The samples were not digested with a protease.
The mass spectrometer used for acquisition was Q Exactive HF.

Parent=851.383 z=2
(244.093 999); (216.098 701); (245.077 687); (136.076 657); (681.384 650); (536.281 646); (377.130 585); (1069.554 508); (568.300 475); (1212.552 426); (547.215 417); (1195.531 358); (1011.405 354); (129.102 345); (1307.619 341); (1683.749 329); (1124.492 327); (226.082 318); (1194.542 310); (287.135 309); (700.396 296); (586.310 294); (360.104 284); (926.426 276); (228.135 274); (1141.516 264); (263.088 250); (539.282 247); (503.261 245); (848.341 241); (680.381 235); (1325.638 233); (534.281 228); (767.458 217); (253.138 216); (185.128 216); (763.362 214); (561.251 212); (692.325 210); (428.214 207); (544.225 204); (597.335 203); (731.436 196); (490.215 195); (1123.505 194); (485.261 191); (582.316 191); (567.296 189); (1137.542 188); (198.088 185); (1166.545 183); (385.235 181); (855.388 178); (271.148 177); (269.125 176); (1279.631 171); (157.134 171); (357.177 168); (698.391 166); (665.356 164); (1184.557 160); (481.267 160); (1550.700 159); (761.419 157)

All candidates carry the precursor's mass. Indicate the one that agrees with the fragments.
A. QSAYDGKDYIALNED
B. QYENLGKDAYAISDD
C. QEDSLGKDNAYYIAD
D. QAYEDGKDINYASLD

A, i.e. QSAYDGKDYIALNED. b and y ions that find a matching peak: 10 for A, 0 for B, 0 for C and 0 for D.

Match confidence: high, 99%
Peak labels: 244.093 internal-NE | 216.098 b2 | 245.077 y2-H2O | 136.076 imm. Y | 377.130 y3 | 1212.552 b11 | 547.215 b5-H2O | 1195.531 b11-NH3 | 1011.405 b9-NH3 | 1307.619 b12-H2O | 1124.492 b10-NH3 | 226.082 internal-NE-H2O | 1194.542 b11-H2O | 287.135 b3 | 360.104 y3-NH3 | 228.135 internal-LN | 1141.516 b10 | 263.088 y2 | 848.341 b8-NH3 | 1325.638 b12 | 185.128 internal-IA | 561.251 y5 | 428.214 internal-ALNE | 544.225 y5-NH3 | 490.215 y4 | 1123.505 b10-H2O | 1137.542 y10 | 198.088 b2-H2O | 269.125 b3-H2O | 157.134 internal-IA-CO | 357.177 internal-LNE | 1184.557 a11 | 1550.700 b14-H2O